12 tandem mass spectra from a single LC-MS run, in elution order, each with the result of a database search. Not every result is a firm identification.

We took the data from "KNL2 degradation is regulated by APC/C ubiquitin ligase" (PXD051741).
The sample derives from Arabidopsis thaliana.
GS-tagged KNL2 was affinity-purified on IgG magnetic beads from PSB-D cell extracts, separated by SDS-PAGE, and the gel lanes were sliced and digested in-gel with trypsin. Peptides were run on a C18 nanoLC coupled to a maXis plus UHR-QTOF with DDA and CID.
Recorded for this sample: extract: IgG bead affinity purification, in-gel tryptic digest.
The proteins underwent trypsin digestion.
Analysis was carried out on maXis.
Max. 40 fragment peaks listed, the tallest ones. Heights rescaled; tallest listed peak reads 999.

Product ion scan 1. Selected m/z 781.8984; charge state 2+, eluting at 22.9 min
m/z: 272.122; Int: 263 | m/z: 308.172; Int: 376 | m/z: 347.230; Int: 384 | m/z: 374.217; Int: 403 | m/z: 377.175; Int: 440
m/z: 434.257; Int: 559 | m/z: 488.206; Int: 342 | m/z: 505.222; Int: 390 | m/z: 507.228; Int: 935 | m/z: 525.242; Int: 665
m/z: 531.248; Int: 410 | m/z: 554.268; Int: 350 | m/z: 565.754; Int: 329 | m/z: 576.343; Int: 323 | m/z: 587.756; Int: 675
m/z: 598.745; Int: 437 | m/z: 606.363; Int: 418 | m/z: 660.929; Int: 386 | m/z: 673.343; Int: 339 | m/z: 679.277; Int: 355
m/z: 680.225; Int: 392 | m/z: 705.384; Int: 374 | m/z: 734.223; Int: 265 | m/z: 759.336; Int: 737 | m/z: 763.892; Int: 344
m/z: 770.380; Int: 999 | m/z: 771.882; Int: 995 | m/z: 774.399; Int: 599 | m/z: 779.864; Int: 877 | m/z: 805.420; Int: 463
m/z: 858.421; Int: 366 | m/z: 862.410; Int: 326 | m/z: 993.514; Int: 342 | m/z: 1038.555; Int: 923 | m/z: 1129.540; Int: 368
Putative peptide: AASASHPHVAAESLSK (confidence 0.60)
What each peak is:
  272.122 int AAE
  308.172 int HVA
  347.230 y3
  434.257 y4
  507.228 b6-H2O
  525.242 b6
  705.384 y7
  858.421 b9
  1038.555 y10
  1129.540 b12

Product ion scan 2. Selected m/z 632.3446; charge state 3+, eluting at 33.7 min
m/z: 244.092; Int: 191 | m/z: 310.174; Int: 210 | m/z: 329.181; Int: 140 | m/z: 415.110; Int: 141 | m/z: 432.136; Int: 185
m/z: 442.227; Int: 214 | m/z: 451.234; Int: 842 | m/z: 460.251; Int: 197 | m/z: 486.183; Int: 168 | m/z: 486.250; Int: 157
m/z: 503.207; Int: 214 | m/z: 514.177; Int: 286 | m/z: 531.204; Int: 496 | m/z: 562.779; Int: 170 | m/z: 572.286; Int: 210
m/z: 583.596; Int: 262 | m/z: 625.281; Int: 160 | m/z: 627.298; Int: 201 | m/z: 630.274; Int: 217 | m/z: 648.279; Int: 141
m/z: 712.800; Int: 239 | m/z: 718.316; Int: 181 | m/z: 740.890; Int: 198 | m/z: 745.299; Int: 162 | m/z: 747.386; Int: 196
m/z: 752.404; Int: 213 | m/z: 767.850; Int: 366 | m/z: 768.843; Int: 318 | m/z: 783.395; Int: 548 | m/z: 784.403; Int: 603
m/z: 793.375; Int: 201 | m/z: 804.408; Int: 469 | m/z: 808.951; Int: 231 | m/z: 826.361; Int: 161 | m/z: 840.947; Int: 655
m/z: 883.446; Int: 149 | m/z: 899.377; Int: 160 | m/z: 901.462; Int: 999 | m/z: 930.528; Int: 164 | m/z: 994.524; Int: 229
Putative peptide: TIISGTAEKPM(+15.99)IVVEYK (confidence 0.90)
What each peak is:
  310.174 y2
  740.890 y13++
  752.404 y14-CH4SO++
  784.403 y14++
  808.951 y15-CH4SO++
  840.947 y15++
  930.528 y8-CH4SO
  994.524 y8

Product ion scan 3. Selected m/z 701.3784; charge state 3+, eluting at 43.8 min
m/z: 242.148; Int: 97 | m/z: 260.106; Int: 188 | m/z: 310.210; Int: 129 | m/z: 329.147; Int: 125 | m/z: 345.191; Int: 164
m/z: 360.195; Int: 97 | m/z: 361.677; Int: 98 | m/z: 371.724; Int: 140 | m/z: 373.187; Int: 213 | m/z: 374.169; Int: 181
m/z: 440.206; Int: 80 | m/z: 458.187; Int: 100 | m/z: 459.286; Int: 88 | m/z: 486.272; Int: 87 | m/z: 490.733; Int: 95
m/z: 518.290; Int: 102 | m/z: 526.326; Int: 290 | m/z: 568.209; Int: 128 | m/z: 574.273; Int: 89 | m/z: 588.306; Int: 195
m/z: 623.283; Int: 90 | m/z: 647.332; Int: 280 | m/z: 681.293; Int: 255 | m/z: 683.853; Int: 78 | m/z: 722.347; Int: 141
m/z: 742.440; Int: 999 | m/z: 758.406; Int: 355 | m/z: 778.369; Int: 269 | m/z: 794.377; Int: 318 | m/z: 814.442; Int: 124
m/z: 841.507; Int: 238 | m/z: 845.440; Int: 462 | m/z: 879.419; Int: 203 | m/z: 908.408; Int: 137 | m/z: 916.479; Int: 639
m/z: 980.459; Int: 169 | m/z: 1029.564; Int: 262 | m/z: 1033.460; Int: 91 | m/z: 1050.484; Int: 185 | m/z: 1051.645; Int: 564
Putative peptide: FIM(+15.99)NTVADAAPIVPVSAQLK selected as M+1 (confidence 0.75)
What each peak is:
  310.210 int PIV
  371.724 y7++
  459.286 y4
  526.326 y10++
  623.283 b5
  722.347 b6
  742.440 y7
  841.507 y8
  908.408 b8
  1033.460 b10-NH3
  1050.484 b10
  1051.645 y10

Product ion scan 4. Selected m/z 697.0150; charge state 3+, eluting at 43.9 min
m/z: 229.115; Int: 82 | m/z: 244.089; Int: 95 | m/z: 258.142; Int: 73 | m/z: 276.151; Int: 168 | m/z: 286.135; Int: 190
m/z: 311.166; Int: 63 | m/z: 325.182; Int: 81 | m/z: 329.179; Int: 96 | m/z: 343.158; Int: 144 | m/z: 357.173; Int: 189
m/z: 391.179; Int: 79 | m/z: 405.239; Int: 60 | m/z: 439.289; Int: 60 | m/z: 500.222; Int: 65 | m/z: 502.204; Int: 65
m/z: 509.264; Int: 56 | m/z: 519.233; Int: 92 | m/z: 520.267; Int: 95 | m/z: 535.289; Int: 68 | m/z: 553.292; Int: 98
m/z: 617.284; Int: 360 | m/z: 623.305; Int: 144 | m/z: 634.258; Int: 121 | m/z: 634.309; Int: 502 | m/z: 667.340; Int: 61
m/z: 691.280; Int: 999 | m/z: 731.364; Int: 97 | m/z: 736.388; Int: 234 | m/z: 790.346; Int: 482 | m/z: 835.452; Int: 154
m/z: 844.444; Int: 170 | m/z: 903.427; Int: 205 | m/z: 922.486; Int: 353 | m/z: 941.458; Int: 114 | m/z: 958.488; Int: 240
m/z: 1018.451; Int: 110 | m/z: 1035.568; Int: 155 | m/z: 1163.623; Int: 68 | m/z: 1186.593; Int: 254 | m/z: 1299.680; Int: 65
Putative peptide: KYLDNPLNIDLVGDQDEK (confidence 0.90)
What each peak is:
  229.115 int LD
  244.089 int DQ
  258.142 y2-H2O
  276.151 y2
  325.182 int NPL
  343.158 int LDN
  357.173 b6-H2O++
  391.179 y3
  405.239 b3
  502.204 y4-NH3
  519.233 y4
  520.267 b4
  553.292 int PLNID
  617.284 b5-NH3
  634.258 y5
  634.309 b5
  691.280 y6
  731.364 b6
  790.346 y7
  844.444 b7
  903.427 y8
  941.458 b8-NH3
  958.488 b8
  1018.451 y9
  1186.593 b10
  1299.680 b11

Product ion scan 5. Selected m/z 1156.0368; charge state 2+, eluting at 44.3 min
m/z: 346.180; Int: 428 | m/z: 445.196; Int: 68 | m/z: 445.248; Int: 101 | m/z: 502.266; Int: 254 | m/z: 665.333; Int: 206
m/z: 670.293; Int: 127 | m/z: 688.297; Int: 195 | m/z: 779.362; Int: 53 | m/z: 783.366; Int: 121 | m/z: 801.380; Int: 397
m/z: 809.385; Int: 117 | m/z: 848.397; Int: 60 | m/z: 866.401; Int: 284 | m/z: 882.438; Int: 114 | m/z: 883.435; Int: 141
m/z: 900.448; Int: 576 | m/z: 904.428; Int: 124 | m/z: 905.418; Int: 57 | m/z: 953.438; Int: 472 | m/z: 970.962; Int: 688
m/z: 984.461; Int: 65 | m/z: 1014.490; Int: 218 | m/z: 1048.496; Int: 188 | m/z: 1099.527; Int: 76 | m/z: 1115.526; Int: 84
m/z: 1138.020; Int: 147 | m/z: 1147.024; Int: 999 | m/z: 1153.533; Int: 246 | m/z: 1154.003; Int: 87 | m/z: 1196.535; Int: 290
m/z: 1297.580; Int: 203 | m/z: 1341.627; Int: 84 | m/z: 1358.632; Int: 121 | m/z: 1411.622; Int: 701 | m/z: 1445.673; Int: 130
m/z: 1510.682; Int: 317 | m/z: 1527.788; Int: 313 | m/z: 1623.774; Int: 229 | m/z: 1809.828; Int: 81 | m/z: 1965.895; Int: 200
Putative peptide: SQGATGWLVNTGWSGGSYGVGNR (confidence 0.90)
What each peak is:
  346.180 y3
  445.196 b5
  445.248 y4
  502.266 y5
  665.333 y6
  670.293 b7-H2O
  688.297 b7
  783.366 b8-H2O
  801.380 b8
  809.385 y8
  848.397 y9-H2O
  866.401 y9
  882.438 b9-H2O
  883.435 b9-NH3
  900.448 b9
  905.418 y17++
  953.438 y10
  984.461 y19++
  1014.490 b10
  1048.496 y21++
  1115.526 b11
  1147.024 precursor-H2O++
  1196.535 y12
  1297.580 y13
  1341.627 b13-NH3
  1358.632 b13
  1411.622 y14
  1445.673 b14
  1510.682 y15
  1623.774 y16
  1809.828 b18
  1965.895 b20

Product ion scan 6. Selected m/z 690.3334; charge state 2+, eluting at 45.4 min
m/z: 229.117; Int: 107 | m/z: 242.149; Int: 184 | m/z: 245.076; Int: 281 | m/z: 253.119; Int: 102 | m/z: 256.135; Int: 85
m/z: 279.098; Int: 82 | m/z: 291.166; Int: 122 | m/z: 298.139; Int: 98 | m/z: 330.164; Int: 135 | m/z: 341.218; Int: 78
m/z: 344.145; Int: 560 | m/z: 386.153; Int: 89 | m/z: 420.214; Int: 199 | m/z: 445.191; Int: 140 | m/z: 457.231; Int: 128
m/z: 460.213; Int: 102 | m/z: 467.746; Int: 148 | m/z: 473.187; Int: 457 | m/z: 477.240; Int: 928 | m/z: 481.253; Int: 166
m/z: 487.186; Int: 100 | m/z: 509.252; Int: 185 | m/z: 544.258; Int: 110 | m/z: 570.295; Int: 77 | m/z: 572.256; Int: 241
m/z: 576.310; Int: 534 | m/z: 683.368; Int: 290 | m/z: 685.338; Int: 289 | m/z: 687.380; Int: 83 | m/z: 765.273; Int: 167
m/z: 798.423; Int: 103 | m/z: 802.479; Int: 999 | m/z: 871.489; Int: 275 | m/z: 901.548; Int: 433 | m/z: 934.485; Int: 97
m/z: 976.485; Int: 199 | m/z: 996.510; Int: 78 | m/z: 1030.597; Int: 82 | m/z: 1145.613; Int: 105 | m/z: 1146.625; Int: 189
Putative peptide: IQVENVAQNMSF (confidence 0.80)
What each peak is:
  242.149 b2
  253.119 y2
  341.218 b3
  683.368 b6
  996.510 b9

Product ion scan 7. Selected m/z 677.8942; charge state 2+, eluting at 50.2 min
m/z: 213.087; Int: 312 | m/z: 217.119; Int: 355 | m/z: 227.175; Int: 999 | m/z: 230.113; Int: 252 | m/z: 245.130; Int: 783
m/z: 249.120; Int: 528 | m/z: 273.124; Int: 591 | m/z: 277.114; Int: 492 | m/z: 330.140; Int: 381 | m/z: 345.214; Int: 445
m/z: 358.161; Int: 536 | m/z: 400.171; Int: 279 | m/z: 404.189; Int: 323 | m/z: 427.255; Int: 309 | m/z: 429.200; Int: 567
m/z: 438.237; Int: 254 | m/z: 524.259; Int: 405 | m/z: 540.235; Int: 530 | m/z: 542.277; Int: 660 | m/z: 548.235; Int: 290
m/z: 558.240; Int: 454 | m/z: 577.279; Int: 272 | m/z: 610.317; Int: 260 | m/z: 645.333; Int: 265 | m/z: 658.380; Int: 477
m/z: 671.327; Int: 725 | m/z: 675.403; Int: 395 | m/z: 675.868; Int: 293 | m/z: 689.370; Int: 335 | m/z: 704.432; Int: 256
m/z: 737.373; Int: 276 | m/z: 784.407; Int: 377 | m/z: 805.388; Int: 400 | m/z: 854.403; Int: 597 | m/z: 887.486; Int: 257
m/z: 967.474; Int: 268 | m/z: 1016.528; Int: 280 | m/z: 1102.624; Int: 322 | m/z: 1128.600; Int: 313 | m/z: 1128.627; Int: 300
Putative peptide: LLIEDLAELKPT (confidence 0.50)
What each peak is:
  217.119 y2
  227.175 b2
  345.214 y3
  658.380 y6
  1128.627 y10

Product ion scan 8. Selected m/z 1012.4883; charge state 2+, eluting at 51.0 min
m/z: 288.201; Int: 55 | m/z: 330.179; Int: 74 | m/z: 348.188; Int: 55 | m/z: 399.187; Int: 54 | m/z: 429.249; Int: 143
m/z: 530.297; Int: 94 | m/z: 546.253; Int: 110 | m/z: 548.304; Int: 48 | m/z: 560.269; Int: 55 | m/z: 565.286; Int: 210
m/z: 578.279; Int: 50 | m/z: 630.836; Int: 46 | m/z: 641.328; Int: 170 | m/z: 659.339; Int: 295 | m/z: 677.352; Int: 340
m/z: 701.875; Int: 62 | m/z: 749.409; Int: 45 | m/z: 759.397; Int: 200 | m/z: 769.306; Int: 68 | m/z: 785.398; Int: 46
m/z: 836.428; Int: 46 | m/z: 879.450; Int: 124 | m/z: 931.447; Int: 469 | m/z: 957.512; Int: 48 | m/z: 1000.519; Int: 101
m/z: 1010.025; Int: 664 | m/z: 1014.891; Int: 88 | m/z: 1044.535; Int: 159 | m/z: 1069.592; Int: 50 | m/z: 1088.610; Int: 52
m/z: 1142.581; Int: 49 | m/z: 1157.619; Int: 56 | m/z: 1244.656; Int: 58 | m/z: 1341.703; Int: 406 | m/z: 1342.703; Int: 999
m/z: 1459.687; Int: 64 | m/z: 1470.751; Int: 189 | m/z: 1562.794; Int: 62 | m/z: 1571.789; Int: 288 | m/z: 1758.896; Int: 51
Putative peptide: VIEEC(+47.98)FIQHGAAIGFWR (confidence 0.35)
What each peak is:
  565.286 y4
  701.875 y12++
  749.409 y6
  769.306 b6
  1142.581 y10
  1459.687 b13

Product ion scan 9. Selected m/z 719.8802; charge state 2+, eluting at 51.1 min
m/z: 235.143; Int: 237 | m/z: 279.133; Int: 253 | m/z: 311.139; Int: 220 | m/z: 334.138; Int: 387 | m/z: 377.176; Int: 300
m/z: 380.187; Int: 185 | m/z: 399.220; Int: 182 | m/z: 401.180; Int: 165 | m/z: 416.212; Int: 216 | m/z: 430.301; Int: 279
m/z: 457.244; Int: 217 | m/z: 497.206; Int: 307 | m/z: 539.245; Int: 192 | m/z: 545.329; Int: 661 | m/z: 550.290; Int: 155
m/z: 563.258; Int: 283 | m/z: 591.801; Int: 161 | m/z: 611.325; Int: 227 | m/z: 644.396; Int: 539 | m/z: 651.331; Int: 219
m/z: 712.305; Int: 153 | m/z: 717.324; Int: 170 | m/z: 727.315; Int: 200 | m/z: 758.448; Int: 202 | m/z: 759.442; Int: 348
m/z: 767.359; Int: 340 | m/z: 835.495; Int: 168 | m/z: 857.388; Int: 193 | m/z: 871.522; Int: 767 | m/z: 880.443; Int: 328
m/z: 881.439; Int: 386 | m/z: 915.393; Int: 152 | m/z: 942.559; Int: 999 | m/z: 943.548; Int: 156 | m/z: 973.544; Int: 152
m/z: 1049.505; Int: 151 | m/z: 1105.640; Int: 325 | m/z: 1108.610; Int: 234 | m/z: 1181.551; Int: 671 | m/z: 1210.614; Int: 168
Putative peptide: DAFYALNVN(+0.98)GILK (confidence 0.99)
What each peak is:
  334.138 b3
  399.220 int N(+0.98)GIL
  430.301 y4
  497.206 b4
  545.329 y5
  644.396 y6
  871.522 y8
  942.559 y9

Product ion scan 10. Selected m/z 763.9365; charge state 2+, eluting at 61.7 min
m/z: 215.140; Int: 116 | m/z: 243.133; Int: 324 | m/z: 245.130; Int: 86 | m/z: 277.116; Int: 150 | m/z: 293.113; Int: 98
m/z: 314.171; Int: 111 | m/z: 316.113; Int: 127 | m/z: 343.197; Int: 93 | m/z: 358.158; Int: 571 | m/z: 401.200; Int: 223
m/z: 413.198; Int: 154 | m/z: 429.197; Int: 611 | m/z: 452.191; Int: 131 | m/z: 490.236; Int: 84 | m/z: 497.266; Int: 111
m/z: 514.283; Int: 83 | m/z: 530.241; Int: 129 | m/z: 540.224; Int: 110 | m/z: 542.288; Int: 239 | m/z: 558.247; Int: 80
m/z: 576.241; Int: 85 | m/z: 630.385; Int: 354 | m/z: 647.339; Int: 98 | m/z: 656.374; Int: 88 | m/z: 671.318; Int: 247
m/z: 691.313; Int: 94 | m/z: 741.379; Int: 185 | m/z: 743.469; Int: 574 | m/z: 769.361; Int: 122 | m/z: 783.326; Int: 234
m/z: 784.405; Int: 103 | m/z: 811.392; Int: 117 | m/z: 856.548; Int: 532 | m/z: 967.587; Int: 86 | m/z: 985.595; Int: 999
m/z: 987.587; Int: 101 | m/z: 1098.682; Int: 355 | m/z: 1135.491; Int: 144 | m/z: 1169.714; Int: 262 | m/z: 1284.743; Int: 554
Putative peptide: IEDAIEILE(+14.02)QVLK (confidence 0.80); IEDAIEILEQVLK(+14.02) (confidence 0.05)
What each peak is for the leading candidate:
  215.140 a2
  243.133 b2
  314.171 int AIE
  316.113 int EDA
  358.158 b3
  401.200 a4
  429.197 b4
  542.288 b5
  630.385 y5
  671.318 b6
  743.469 y6
  784.405 b7
  856.548 y7
  967.587 y8-H2O
  985.595 y8
  1098.682 y9
  1169.714 y10
  1284.743 y11

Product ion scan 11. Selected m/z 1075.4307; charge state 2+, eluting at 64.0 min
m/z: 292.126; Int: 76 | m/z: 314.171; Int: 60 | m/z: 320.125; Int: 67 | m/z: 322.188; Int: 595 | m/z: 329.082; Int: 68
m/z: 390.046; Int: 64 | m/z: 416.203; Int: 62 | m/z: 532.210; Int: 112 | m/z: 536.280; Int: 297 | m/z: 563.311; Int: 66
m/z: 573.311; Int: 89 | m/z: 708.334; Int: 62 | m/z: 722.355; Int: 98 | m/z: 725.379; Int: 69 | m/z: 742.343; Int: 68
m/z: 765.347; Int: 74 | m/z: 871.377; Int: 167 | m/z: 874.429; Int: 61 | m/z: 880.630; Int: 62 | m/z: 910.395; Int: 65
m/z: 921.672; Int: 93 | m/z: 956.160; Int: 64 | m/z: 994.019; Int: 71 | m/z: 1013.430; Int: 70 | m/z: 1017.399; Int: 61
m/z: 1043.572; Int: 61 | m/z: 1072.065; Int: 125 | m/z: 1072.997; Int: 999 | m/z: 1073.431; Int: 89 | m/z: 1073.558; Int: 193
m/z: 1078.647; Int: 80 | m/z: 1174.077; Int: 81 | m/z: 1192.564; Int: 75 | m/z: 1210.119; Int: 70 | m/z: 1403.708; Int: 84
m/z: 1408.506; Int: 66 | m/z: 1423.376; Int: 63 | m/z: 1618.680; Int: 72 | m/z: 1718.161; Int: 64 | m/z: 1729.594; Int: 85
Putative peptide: DGFPDPIEGM(+15.99)DSC(+47.98)WDVFR (confidence 0.40)
What each peak is:
  292.126 a3
  320.125 b3
  322.188 y2
  532.210 b5
  536.280 y4
  722.355 y5
  742.343 b7
  871.377 b8
  910.395 b9-H2O
  1408.506 y11
  1618.680 y13
  1729.594 b15

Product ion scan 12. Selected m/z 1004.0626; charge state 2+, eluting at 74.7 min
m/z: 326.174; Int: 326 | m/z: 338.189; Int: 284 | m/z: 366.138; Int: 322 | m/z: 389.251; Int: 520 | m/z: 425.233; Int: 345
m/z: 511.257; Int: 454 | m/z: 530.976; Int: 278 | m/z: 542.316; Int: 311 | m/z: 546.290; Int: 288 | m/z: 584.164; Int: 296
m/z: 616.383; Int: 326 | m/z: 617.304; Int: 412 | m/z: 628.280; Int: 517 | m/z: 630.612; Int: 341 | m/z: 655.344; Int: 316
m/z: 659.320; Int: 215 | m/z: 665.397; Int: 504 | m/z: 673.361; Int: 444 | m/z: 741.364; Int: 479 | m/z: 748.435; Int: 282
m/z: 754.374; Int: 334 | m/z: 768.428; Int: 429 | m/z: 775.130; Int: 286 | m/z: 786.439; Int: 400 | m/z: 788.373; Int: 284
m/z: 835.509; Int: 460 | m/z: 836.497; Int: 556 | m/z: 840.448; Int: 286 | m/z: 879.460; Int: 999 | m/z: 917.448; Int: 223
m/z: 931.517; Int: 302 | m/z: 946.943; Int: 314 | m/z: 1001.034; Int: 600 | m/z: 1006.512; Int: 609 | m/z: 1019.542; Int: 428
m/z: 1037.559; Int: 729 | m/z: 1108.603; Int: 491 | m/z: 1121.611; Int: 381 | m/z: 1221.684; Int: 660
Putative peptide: (+26.02)-ALDVFTLLASDGIYITLR (confidence 0.85)
What each peak is:
  326.174 b3
  389.251 y3
  425.233 b4
  546.290 y10-NH3++
  655.344 b6-H2O
  665.397 y5
  673.361 b6
  768.428 b7-H2O
  786.439 b7
  835.509 y7
  1019.542 y9-H2O
  1037.559 y9
  1108.603 y10
  1221.684 y11